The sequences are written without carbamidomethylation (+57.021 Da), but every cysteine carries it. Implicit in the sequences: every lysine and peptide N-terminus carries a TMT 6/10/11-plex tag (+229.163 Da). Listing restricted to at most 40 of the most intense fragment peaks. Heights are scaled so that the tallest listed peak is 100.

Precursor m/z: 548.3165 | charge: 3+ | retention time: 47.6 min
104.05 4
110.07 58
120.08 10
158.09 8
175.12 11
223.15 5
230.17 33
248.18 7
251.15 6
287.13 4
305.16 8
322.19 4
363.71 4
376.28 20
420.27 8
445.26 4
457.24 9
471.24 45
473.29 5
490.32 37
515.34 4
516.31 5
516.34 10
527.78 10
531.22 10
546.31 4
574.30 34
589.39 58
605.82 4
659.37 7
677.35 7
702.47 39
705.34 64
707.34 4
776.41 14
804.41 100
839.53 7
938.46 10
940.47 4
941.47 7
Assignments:
376.28 y1 +K
490.32 y2 +N
589.39 y3 +V
702.47 y4 +L
839.53 y5 +H
420.27 y5²⁺
445.26 b2 +SQ
574.30 b3 +E
705.34 b4 +M
804.41 b5 +V
941.47 b6 +H
471.24 b6²⁺
527.78 b7²⁺ +L
473.29 y2-NH3
546.31 a3
677.35 a4
776.41 a5
223.15 int(HL-CO)
251.15 int(HL)
104.05 imm. M
110.07 imm. H
230.17 tag ion
Potential peptides: {"SQEMVHLVNK": 0.99}
Modifications: only the fixed ones
Precursor mass error: -0.1 ppm
Precursor neutral mass: 1641.928 Da

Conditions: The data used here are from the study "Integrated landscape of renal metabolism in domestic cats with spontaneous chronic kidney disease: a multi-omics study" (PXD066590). The sample was taken from Felis catus. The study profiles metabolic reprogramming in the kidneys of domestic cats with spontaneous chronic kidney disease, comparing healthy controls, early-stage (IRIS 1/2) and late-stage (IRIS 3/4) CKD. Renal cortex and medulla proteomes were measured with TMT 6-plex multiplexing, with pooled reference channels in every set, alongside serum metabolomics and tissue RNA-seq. Experimental condition: material: kidney cortex. The protease used was trypsin. These spectra were measured on Orbitrap Fusion Lumos.